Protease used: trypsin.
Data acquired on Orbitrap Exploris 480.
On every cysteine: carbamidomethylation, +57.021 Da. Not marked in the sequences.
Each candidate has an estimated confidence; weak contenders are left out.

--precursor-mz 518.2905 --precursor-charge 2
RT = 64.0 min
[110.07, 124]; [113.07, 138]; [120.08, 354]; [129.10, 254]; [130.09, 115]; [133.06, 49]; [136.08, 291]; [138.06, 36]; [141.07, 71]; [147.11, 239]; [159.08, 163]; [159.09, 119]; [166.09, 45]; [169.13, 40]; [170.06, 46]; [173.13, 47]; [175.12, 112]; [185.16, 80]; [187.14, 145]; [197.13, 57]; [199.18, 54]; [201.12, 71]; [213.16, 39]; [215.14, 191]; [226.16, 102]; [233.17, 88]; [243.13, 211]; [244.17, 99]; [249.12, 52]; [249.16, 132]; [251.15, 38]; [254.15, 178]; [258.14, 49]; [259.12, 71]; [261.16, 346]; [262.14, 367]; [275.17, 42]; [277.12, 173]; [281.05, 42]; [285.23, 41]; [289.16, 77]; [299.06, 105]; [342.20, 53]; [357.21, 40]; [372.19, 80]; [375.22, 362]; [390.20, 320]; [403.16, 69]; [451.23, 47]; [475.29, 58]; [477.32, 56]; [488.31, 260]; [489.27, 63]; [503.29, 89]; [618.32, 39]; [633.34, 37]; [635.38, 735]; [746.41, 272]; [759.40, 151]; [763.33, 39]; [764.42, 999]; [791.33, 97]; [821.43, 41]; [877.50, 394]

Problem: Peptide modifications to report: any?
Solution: No modifications to list.

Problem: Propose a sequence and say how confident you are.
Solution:
  GTIEFLLDK (firm, 99%)

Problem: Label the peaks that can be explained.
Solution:
| m/z | ion |
|---|---|
| 120.08 | immonium F |
| 129.10 | y1-H2O+ |
| 130.09 | y1-NH3+ |
| 141.07 | b2-H2O+ |
| 147.11 | y1+ |
| 159.08 | b2+ |
| 187.14 | int. TI-CO |
| 197.13 | int. TI-H2O |
| 215.14 | int. TI |
| 233.17 | int. FL-CO |
| 243.13 | int. IE |
| 244.17 | a3+ |
| 249.12 | int. EF-CO |
| 254.15 | b3-H2O+ |
| 261.16 | int. FL |
| 262.14 | y2+ |
| 277.12 | int. EF |
| 342.20 | int. LLD |
| 357.21 | y3-H2O+ |
| 372.19 | int. IEF-H2O |
| 375.22 | y3+ |
| 390.20 | int. IEF |
| 488.31 | y4+ |
| 489.27 | int. FLLD |
| 503.29 | int. IEFL |
| 635.38 | y5+ |
| 746.41 | y6-H2O+ |
| 764.42 | y6+ |
| 877.50 | y7+ |

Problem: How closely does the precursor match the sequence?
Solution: Error in ppm: +1.6 (calculated m/z 518.2897).